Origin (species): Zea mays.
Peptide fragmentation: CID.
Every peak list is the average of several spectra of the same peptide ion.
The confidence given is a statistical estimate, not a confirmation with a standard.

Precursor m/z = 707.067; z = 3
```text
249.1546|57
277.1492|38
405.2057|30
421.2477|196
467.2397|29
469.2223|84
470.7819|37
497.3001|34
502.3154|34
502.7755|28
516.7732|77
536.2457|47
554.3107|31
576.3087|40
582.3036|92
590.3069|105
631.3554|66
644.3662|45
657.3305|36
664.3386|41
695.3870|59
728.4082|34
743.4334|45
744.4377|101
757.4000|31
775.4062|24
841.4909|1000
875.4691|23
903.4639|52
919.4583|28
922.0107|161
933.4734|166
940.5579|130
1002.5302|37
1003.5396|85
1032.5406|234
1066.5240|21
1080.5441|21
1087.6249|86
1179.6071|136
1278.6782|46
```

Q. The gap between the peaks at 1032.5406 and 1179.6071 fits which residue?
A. That is a gap of 147.0665, so it matches phenylalanine (F) (residue mass 147.0684).

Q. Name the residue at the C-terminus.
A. Lysine, symbol K.

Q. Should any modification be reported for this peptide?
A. No.

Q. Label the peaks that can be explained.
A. 502.3154 is y4 | 631.3554 is y5 +E | 744.4377 is y6 +L | 841.4909 is y7 +P | 421.2477 is y7++ | 940.5579 is y8 +V | 470.7819 is y8++ | 1087.6249 is y9 +F | 728.4082 is y13++ | 922.0107 is y17++ | 1003.5396 is y18++ +Y | 277.1492 is b2 +IY | 405.2057 is b4 +GA | 536.2457 is b5 +M | 664.3386 is b6 +K | 933.4734 is b9 +PTA | 467.2397 is b9++ | 1032.5406 is b10 +V | 516.7732 is b10++ | 1179.6071 is b11 +F | 590.3069 is b11++ | 1278.6782 is b12 +V | 249.1546 is a2 | 469.2223 is int(PLEE) | 582.3036 is int(PLEEI) | 695.3870 is int(PLEEIL)

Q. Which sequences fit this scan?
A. IYGAMKPTAVFVPLEEILK
Assignment confidence: near certain, 99%
Runners-up: nothing close

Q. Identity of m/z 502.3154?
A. That's y4 at m/z 502.3154, in other words the last 4 residues (EILK), charge 1+.